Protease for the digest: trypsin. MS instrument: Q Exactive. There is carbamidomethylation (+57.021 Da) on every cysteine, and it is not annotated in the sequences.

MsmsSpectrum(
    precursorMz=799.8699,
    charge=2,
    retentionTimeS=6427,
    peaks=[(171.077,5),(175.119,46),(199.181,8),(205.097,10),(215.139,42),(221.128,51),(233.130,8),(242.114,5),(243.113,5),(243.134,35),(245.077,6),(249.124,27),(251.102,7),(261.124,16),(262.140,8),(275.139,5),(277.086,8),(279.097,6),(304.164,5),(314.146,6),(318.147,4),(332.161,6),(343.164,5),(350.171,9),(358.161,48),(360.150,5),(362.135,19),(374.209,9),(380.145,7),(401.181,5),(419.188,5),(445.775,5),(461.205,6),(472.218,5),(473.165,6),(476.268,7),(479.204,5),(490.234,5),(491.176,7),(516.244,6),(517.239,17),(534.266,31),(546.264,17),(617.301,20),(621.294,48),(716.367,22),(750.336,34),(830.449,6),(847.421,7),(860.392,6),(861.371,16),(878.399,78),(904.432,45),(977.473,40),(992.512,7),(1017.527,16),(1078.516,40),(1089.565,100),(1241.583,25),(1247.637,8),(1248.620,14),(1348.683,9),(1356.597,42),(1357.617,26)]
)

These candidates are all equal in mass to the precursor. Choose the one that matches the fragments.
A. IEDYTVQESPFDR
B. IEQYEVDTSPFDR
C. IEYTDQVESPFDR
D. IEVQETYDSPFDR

A
Matched b and y ions: 11 for A, 6 for B, 7 for C and 5 for D.

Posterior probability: 0.99
Peak annotations:
175.12	y1+
215.14	a2+
243.13	b2+
245.08	int(ED)
251.10	int(DY-CO)
279.10	int(DY)
332.16	int(SPF)
358.16	b3+
362.14	int(DYT-H2O)
380.15	int(DYT)
461.21	int(ESPF)
517.24	y4-NH3+
534.27	y4+
621.29	y5+
750.34	y6+
860.39	y7-H2O+
861.37	y7-NH3+
878.40	y7+
977.47	y8+
1078.52	y9+
1241.58	y10+
1356.60	y11+
Probably co-isolated: TFTSAPYIVAGNAER (2+, m/z 798.90): b2+ 249.12, b3+ 350.17, y5+ 546.26, y6+ 617.30, y7+ 716.37, y9+ 992.51, y10+ 1089.57, y12+ 1247.64, y13+ 1348.68